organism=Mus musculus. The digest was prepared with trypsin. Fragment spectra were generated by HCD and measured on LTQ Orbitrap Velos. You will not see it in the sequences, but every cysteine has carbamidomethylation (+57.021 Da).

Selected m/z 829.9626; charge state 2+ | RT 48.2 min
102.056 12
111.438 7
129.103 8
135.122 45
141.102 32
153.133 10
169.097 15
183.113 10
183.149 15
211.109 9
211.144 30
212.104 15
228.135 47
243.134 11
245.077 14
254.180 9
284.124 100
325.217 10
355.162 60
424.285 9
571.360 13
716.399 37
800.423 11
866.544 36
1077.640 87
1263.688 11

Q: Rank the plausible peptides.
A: LNPADAPNPVVFVATK(+6.02), 99%

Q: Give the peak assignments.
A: 135.12 y1-H2O+ | 141.10 int. PA-CO | 153.13 y1+ | 169.10 int. PA | 211.11 b2-NH3+ | 212.10 int. NP | 228.14 b2+ | 254.18 y2+ | 284.12 int. PAD | 325.22 y3+ | 355.16 int. PADA | 424.29 y4+ | 571.36 y5+ | 716.40 y14++ | 866.54 y8+ | 1077.64 y10+ | 1263.69 y12+

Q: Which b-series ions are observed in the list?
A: b2.

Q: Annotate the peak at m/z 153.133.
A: The ion y1+ accounts for m/z 153.133: the last residue (K), charge 1+.